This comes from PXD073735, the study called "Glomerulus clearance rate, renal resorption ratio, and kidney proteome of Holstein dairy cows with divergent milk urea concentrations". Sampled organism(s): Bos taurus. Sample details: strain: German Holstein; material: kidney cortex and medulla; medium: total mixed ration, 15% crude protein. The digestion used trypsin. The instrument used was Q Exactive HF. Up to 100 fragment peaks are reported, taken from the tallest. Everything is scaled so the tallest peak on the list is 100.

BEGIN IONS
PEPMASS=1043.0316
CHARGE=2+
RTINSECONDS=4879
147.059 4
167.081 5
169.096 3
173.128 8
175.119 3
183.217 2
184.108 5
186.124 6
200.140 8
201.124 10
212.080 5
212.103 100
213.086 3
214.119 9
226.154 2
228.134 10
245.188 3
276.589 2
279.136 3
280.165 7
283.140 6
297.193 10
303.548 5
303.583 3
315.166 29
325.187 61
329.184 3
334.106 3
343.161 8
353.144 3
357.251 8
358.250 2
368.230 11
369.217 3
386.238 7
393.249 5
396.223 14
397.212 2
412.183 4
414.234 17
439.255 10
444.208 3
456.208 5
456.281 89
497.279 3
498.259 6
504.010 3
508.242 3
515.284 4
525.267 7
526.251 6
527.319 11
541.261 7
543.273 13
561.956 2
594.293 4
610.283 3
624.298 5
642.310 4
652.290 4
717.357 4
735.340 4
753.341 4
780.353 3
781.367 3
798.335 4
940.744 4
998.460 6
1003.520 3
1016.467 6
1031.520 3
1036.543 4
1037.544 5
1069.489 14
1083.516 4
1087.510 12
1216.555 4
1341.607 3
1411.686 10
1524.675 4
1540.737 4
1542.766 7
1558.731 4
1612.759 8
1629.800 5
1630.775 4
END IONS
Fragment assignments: 245.19 y2 +IL, 456.28 y4 +PN, 527.32 y5 +A, 1542.77 y15, 201.12 b2 +SL, 315.17 b3 +N, 414.23 b4 +V, 543.27 b5 +E, 1083.52 b11, 1558.73 b15, 1629.80 b16 +A, 439.26 y4-NH3, 396.22 b4-H2O, 397.21 b4-NH3, 525.27 b5-H2O, 526.25 b5-NH3, 1341.61 b13-NH3, 1540.74 b15-H2O, 1612.76 b16-NH3, 173.13 a2, 386.24 a4, 515.28 a5, 283.14 int(APN), 325.19 int(PNI), 329.18 int(GTGL), 343.16 int(NVE), 541.26 int(PDGTGL)
Sequence: SLNVEPDGTGLTC[Propionamide]SLAPNIL, 0.90
Modifications: propionamide on C13
Formula: C89H149N23O32S
Error: +1.3 ppm
Matched intensity: 48%
Backbone bonds with an ion: 8 of 19
Source protein: Peroxiredoxin-5, mitochondrial (PRDX5, Q9BGI1)
Protein positions: 197-216
Organism: Bos taurus
Measured neutral mass: 2084.049 Da
Peptide ends: one end was not made by the enzyme